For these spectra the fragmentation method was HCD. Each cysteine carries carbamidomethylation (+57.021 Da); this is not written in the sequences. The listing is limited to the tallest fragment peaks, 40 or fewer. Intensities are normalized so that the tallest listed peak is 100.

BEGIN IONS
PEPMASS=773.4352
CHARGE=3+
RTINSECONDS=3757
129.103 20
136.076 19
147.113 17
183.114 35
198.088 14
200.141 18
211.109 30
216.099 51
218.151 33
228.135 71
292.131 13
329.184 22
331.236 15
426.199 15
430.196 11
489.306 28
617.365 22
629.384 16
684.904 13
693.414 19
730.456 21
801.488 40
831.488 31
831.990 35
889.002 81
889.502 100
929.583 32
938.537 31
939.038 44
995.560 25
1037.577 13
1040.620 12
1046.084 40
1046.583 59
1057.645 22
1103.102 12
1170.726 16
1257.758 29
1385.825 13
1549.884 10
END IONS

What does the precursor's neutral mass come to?
2317.284 Da, the result of (m/z minus 1.00728) times 3.

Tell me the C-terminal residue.
Leucine or isoleucine (L/I).

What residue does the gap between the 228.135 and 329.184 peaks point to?
The match is threonine (T): gap 101.049, residue mass 101.048.

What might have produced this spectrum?
LNTNVDLYQSLQ[Deamidated]KLLADKKL
Match confidence: very likely, 90%

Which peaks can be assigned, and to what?
1057.65 → y9
1170.73 → y10
1257.76 → y11
629.38 → y11 2+
1385.83 → y12
693.41 → y12 2+
831.49 → y14 2+
889.00 → y15 2+
938.54 → y16 2+
995.56 → y17 2+
1046.08 → y18 2+
1103.10 → y19 2+
228.14 → b2
329.18 → b3
1040.62 → y9-NH3
684.90 → y12-NH3 2+
1037.58 → y18-NH3 2+
211.11 → b2-NH3
426.20 → b4-NH3
200.14 → a2
136.08 → immonium Y
831.99 → y14 2+ iso1
889.50 → y15 2+ iso1
939.04 → y16 2+ iso1
1046.58 → y18 2+ iso1

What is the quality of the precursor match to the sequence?
Against the calculated m/z of 773.4370, the error is -2.4 ppm.

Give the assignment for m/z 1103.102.
The peak at m/z 1103.102 belongs to y19 2+, i.e. the last 19 residues (NTNVDLYQSLQKLLADKKL), charge 2+.

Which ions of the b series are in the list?
b2 and b3.

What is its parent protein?
Mitochondrial intermediate peptidase (MIPEP, Q99797), residues 152 to 171.